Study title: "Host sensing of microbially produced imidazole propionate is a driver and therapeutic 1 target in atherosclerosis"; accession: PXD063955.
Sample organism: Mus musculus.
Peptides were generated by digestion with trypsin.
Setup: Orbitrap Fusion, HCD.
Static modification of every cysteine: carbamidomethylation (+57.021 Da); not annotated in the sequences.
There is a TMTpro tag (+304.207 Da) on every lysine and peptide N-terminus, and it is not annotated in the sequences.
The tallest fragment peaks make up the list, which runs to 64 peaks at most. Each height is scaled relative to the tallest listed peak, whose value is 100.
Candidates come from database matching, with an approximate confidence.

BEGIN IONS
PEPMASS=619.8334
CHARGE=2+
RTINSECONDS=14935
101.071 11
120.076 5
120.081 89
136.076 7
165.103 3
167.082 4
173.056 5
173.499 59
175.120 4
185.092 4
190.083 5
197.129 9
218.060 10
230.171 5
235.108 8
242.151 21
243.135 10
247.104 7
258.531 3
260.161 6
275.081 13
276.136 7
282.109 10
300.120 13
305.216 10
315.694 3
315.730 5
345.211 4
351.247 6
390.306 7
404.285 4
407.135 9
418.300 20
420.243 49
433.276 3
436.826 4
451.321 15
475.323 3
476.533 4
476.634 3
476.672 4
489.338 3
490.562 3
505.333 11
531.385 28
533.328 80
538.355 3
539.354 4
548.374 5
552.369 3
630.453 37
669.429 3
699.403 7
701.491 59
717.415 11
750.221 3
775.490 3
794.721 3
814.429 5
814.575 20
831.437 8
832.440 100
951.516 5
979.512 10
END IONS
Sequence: DLPSDFQL [near certain, 98%]
Mods: only the fixed ones; Formula: C50[13C]7H88N10[15N]2O18; Calculated monoisotopic mass: 1237.6515 Da; Mass error: +0.6 ppm; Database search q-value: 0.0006; Observed mass: 1237.652 Da; Order not shown by the fragments: P3-S4, Q7-L8
Annotation: {"immonium Q": 101.071, "immonium F": 120.081, "int PS-H2O": 167.082, "int PS": 185.092, "y2-H2O": 242.151, "y2-NH3": 243.135, "y2": 260.161, "int FQ": 276.136, "int PSD-H2O": 282.109, "int PSD": 300.120, "cleaved tag": 305.216, "b1": 420.243, "a2": 505.333, "b2": 533.328, "b4-H2O": 699.403, "b4": 717.415, "b5-H2O": 814.429, "b5": 832.440, "a6": 951.516, "b6": 979.512}